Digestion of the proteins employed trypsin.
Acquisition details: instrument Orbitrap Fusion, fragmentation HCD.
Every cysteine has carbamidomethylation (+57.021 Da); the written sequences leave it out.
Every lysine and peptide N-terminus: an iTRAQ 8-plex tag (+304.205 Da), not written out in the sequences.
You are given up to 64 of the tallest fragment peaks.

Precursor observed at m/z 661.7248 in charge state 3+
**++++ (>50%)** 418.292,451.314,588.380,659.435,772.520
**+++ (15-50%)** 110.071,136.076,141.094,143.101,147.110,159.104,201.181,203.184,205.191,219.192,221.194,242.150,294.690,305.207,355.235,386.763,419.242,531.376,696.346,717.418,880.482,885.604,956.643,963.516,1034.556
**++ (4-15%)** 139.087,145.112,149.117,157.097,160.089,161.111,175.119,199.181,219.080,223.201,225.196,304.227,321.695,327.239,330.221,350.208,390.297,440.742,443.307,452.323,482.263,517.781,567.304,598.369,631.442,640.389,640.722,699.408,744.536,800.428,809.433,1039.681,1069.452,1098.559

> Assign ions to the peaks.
{"y1+ +K": 451.314, "y2+ +H": 588.380, "y2++": 294.690, "y3+ +E": 717.418, "y4+ +Y": 880.482, "y4++": 440.742, "y6+ +AM[+15.9949]": 1098.559, "b1+ +I": 418.292, "b2+ +L": 531.376, "b4+ +GA": 659.435, "b5+ +L": 772.520, "b6+ +I": 885.604, "b7+ +A": 956.643, "y3-H2O+": 699.408, "y3-H2O++": 350.208, "y5-CH4SO+": 963.516, "y6-CH4SO+": 1034.556, "b8-CH4SO+": 1039.681, "a1+": 390.297, "a4+": 631.442, "precursor-CH4SO+++": 640.389, "AM[+15.9949] internal": 219.080, "LGA internal": 242.150, "LGAL internal": 355.235, "imm. H": 110.071, "imm. Y": 136.076, "precursor-CH4SO+++ iso1": 640.722}

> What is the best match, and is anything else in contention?
ILGALIAM[+15.9949]YEHK
Probability: 99%

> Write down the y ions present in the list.
y1, y2, y3, y4 and y6.

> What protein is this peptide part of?
Glucose-6-phosphate isomerase (GPI, P08059), residues 486 to 497; the same sequence is also encoded elsewhere (other genes: 1).

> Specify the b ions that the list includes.
b1, b2, b4, b5, b6 and b7.

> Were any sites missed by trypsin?
It has none.